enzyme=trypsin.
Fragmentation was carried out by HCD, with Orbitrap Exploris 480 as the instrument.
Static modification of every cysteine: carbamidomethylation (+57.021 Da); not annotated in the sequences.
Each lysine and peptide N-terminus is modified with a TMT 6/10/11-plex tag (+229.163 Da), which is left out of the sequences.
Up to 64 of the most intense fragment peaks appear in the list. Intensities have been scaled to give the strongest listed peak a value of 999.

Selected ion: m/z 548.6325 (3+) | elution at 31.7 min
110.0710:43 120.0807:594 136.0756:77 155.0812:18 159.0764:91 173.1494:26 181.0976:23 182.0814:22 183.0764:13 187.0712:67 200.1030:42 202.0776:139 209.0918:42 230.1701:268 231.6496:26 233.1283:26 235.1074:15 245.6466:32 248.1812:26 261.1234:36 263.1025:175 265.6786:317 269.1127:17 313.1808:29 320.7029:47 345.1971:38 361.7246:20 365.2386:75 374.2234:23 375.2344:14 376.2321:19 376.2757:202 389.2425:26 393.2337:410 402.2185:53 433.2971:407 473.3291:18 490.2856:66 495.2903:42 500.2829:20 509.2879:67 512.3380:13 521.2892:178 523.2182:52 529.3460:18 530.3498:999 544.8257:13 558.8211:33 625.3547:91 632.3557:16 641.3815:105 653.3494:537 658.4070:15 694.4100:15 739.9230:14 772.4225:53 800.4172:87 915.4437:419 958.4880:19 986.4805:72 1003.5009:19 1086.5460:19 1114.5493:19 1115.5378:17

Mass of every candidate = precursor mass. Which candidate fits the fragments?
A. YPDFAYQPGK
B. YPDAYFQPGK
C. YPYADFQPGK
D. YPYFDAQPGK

Answer D: YPYFDAQPGK. In terms of matched b and y ions, the counts are 9 for A, 9 for B, 10 for C and 12 for D.

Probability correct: 99%
Marked peaks: 530.3498 (y3), 120.0807 (imm(F)), 653.3494 (b3), 915.4437 (b5), 393.2337 (b1), 433.2971 (y2), 265.6786 (y3++), 230.1701 (intact tag), 376.2757 (y1), 263.1025 (int. FD), 641.3815 (y4-NH3), 159.0764 (int. DA-CO), 625.3547 (a3), 800.4172 (b4), 136.0756 (imm(Y)), 365.2386 (a1), 986.4805 (b6), 187.0712 (int. DA), 490.2856 (b2), 772.4225 (a4), 523.2182 (int. PYFD), 200.1030 (int. AQ), 261.1234 (int. PY), 233.1283 (int. PY-CO), 1086.5460 (a7), 1114.5493 (b7), 958.4880 (a6), 155.0812 (int. PG), 235.1074 (int. FD-CO), 658.4070 (y4), 512.3380 (y3-H2O)